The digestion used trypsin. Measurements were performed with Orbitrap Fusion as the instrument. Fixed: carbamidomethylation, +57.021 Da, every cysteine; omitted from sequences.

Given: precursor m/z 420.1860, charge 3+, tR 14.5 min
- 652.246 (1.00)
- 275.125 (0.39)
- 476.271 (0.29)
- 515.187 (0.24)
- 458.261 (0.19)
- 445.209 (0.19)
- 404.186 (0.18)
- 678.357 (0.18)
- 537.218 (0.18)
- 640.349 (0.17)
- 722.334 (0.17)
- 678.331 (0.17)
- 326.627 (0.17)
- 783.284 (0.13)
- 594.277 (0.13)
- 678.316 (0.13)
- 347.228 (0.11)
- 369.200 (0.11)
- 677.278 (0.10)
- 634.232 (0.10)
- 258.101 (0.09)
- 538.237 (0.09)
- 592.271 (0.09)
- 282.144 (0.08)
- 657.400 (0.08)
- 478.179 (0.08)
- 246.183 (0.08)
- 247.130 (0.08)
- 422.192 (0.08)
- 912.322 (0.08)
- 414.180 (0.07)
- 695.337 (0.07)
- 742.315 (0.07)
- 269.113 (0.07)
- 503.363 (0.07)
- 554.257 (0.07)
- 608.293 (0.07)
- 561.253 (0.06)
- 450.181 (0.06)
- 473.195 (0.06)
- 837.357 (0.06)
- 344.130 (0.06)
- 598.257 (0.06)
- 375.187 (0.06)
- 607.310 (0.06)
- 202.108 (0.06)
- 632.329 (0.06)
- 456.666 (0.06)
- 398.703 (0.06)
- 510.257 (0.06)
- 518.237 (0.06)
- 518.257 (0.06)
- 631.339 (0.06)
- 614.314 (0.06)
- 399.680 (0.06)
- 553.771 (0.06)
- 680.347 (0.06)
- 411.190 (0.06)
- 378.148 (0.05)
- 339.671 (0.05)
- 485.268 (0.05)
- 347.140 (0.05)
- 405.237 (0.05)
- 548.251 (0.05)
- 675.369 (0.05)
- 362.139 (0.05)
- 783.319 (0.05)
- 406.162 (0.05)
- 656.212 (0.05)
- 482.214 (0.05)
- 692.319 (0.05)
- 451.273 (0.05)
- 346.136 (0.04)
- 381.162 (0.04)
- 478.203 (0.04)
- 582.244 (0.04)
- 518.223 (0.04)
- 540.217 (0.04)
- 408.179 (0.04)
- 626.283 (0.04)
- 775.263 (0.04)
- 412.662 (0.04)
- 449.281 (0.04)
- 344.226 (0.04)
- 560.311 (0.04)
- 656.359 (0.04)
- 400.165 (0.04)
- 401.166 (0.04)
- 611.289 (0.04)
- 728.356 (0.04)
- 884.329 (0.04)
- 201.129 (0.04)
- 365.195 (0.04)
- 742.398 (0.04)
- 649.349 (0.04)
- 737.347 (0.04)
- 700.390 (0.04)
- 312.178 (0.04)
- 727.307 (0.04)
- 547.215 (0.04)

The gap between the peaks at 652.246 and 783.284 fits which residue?
Delta = 131.038; match: methionine (M) (residue mass 131.040).

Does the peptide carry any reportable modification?
None.

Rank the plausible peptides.
HHFDDMETVK
Conf.: 99%

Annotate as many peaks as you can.
652.246 = b5 | 275.125 = b2 | 476.271 = y4 | 515.187 = internal HFDD | 458.261 = y4-H2O | 404.186 = b3-H2O | 537.218 = b4 | 722.334 = y6 | 326.627 = b5++ | 783.284 = b6 | 347.228 = y3 | 634.232 = b5-H2O | 246.183 = y2 | 247.130 = a2 | 422.192 = b3 | 912.322 = b7 | 414.180 = parent-H2O+++ | 269.113 = b4++ | 561.253 = y9++ | 837.357 = y7 | 344.130 = internal MET-H2O | 607.310 = y5 | 456.666 = b7++ | 362.139 = internal MET | 884.329 = a7

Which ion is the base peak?
Ion b5 is the peak at m/z 652.246: the first 5 residues (HHFDD), charge 1+.

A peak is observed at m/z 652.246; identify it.
That's b5 at m/z 652.246, in other words the first 5 residues (HHFDD), charge 1+.